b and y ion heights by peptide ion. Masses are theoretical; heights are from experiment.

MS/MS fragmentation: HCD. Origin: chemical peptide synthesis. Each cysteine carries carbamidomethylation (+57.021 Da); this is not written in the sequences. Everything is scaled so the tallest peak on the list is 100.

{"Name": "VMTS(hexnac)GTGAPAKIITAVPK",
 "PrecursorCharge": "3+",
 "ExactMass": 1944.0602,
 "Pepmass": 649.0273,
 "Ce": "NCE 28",
 "mz": [147.113, 231.116, 244.166, 332.164, 343.234, 414.271, 515.319, 519.340, 554.858, 583.369, 628.403, 633.893, 662.403, 741.487, 807.459, 857.983, 923.503, 1037.672, 1108.709, 1165.730, 1323.799],
 "intensity": [2, 35, 100, 9, 6, 2, 6, 5, 2, 5, 4, 4, 12, 2, 4, 20, 7, 26, 4, 9, 6],
 "label": ["y1", "b2", "y2", "b3", "y3", "y4", "y5", "y10++", "y11++", "y12++", "y6", "y13++", "y14++", "y7", "y15++", "y16++", "y17++", "y10", "y11", "y12", "y14"]}

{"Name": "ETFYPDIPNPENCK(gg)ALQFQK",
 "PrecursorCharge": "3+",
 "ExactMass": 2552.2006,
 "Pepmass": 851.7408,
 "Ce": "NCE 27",
 "mz": [147.113, 231.098, 275.171, 378.166, 422.240, 541.229, 550.298, 625.819, 663.382, 734.420, 738.867, 795.888, 844.415, 866.393, 900.957, 958.470, 976.557, 1006.997, 1088.528, 1136.588, 1162.062, 1250.631, 1476.726, 1687.822],
 "intensity": [3, 7, 4, 21, 8, 5, 6, 2, 4, 6, 20, 2, 67, 3, 12, 4, 2, 100, 14, 3, 4, 4, 10, 5],
 "label": ["y1", "b2", "y2", "b3", "y3", "b4", "y4", "y9++", "y5", "y6", "y11++", "y12++", "y13++", "b7", "y14++", "y15++", "y7", "y16++", "y17++", "y8", "y18++", "y9", "y11", "y13"]}

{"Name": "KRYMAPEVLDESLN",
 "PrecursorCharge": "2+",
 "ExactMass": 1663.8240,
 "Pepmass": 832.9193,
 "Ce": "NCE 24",
 "mz": [133.061, 246.145, 333.177, 462.219, 544.800, 579.307, 602.313, 650.344, 666.834, 690.330, 710.350, 766.893, 876.440, 975.508, 1015.494, 1088.592, 1203.619, 1332.662],
 "intensity": [10, 15, 8, 11, 6, 15, 38, 44, 49, 7, 95, 100, 10, 24, 12, 25, 22, 9],
 "label": ["y1", "y2", "y3", "y4", "b9++", "b4", "b10++", "b5", "b11++", "y6", "b12++", "b13++", "b7", "b8", "y9", "b9", "b10", "b11"]}

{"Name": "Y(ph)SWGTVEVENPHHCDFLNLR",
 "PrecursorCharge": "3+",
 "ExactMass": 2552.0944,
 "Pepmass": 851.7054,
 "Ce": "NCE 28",
 "mz": [175.119, 331.069, 517.148, 537.761, 606.291, 654.817, 662.398, 675.217, 711.838, 776.360, 825.894, 890.415, 937.456, 939.949, 990.473, 1018.984, 1074.515, 1112.024, 1308.627],
 "intensity": [4, 5, 4, 4, 9, 27, 6, 4, 14, 22, 36, 64, 6, 48, 34, 100, 13, 6, 13],
 "label": ["y1", "b2", "b3", "y8++", "y9++", "y10++", "y5", "b5", "y11++", "y12++", "y13++", "y14++", "y7", "y15++", "y16++", "y17++", "y8", "y18++", "y10"]}

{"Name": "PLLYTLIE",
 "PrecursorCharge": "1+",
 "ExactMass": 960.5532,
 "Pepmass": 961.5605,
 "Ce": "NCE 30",
 "mz": [211.144, 324.228, 487.292, 588.339, 701.423],
 "intensity": [70, 100, 42, 41, 25],
 "label": ["b2", "b3", "b4", "b5", "b6"]}

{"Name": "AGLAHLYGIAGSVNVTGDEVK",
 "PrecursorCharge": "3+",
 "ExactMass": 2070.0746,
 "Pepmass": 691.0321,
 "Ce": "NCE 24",
 "mz": [129.066, 147.113, 242.150, 246.181, 313.187, 374.198, 375.224, 392.211, 431.219, 448.753, 450.246, 480.753, 484.272, 490.251, 512.782, 524.269, 552.780, 556.298, 563.330, 588.299, 605.833, 648.320, 662.854, 673.352, 712.388, 726.393, 747.388, 762.912, 783.415, 861.431, 896.499, 913.458, 960.500, 967.536, 1024.557, 1047.532, 1104.553, 1111.589, 1175.590, 1210.658, 1324.701],
 "intensity": [1, 6, 2, 6, 2, 2, 3, 1, 5, 9, 3, 6, 11, 3, 9, 1, 3, 17, 7, 6, 4, 93, 19, 1, 26, 9, 31, 5, 17, 100, 41, 1, 14, 19, 11, 6, 16, 17, 5, 4, 3],
 "label": ["b2", "y1", "b3", "y2", "b4", "y7++", "y3", "b8++", "y8++", "b9++", "b5", "y9++", "b10++", "y4", "b11++", "y10++", "y11++", "b12++", "b6", "y12++", "b13++", "y6", "b14++", "y14++", "b15++", "b7", "y7", "b16++", "b8", "y8", "b9", "b19++", "y9", "b10", "b11", "y10", "y11", "b12", "y12", "b13", "b14"]}

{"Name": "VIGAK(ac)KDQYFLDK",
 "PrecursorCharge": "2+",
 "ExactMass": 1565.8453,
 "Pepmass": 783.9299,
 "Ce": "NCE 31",
 "mz": [147.113, 213.160, 262.140, 270.181, 341.218, 375.224, 511.324, 522.292, 523.287, 528.772, 613.824, 639.419, 649.343, 677.854, 685.356, 734.396, 754.446, 813.414, 882.504, 928.441, 1045.568, 1056.536, 1192.636, 1226.642, 1297.679, 1305.720, 1354.700, 1420.747],
 "intensity": [32, 28, 56, 29, 7, 34, 11, 25, 2, 3, 25, 2, 17, 100, 11, 49, 10, 16, 9, 43, 10, 47, 10, 23, 10, 7, 66, 8],
 "label": ["y1", "b2", "y2", "b3", "b4", "y3", "b5", "y4", "b9++", "y8++", "y9++", "b6", "y10++", "y11++", "y5", "y12++", "b7", "y6", "b8", "y7", "b9", "y8", "b10", "y9", "y10", "b11", "y11", "b12"]}

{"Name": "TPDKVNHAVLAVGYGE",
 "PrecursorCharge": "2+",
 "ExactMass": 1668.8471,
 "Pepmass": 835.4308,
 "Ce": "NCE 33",
 "mz": [148.060, 199.108, 205.082, 314.135, 368.145, 425.167, 432.222, 442.230, 481.756, 524.235, 538.298, 541.298, 573.817, 623.351, 651.862, 655.341, 708.356, 733.394, 761.904, 792.400, 863.437, 962.505, 1015.521, 1075.589, 1146.627, 1245.695, 1302.716, 1465.780],
 "intensity": [14, 7, 60, 6, 26, 18, 54, 6, 79, 11, 86, 8, 100, 20, 32, 6, 4, 5, 3, 10, 21, 27, 2, 22, 30, 15, 14, 1],
 "label": ["y1", "b2", "y2", "b3", "y3", "y4", "b8++", "b4", "b9++", "y5", "b10++", "b5", "b11++", "b12++", "b13++", "b6", "y7", "b14++", "b15++", "b7", "b8", "b9", "y10", "b10", "b11", "b12", "b13", "b14"]}

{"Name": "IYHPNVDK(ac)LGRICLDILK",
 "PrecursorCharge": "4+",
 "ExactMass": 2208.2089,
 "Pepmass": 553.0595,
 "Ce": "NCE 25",
 "mz": [147.113, 260.197, 313.158, 362.692, 373.281, 400.909, 414.214, 420.206, 457.611, 495.953, 505.259, 528.976, 544.318, 561.801, 599.341, 600.860, 625.309, 645.028, 685.913, 699.382, 724.378, 743.427, 792.961, 839.405, 898.509, 918.975, 1009.510],
 "intensity": [4, 3, 8, 4, 4, 7, 19, 16, 14, 17, 19, 3, 100, 3, 43, 93, 15, 18, 45, 82, 12, 55, 3, 10, 35, 9, 13],
 "label": ["y1", "y2", "b5++", "b6++", "y3", "y10+++", "b3", "b7++", "y11+++", "y12+++", "b8++", "y13+++", "y9++", "b9++", "y15+++", "y10++", "b5", "y16+++", "y11++", "y17+++", "b6", "y12++", "y13++", "b7", "y15++", "b15++", "b8"]}

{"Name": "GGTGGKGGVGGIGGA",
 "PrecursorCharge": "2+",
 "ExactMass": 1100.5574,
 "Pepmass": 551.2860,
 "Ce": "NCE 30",
 "mz": [115.050, 147.076, 204.098, 216.098, 317.182, 330.141, 374.203, 393.199, 431.225, 449.741, 458.236, 478.251, 506.762, 515.257, 572.279, 644.336, 671.347, 728.369, 785.390, 829.453, 886.474, 898.474, 955.496, 987.522],
 "intensity": [28, 42, 100, 8, 10, 3, 5, 10, 12, 6, 8, 9, 8, 8, 7, 3, 29, 16, 85, 10, 19, 83, 19, 4],
 "label": ["b2", "y2", "y3", "b3", "y4", "b5", "y5", "b11++", "y6", "b12++", "b6", "b13++", "b14++", "b7", "b8", "y9", "b9", "b10", "b11", "y11", "y12", "b12", "b13", "y13"]}

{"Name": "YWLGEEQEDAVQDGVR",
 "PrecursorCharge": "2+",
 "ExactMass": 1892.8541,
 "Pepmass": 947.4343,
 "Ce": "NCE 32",
 "mz": [175.119, 274.187, 331.209, 350.150, 446.236, 463.234, 520.255, 574.294, 649.298, 673.363, 744.400, 772.863, 778.341, 859.427, 906.399, 988.469, 1035.442, 1116.528, 1245.571, 1374.613, 1431.635, 1544.719],
 "intensity": [23, 2, 82, 100, 15, 6, 4, 30, 2, 18, 45, 3, 2, 33, 1, 34, 1, 27, 31, 13, 69, 36],
 "label": ["y1", "y2", "y3", "b2", "y4", "b3", "b4", "y5", "b5", "y6", "y7", "y14++", "b6", "y8", "b7", "y9", "b8", "y10", "y11", "y12", "y13", "y14"]}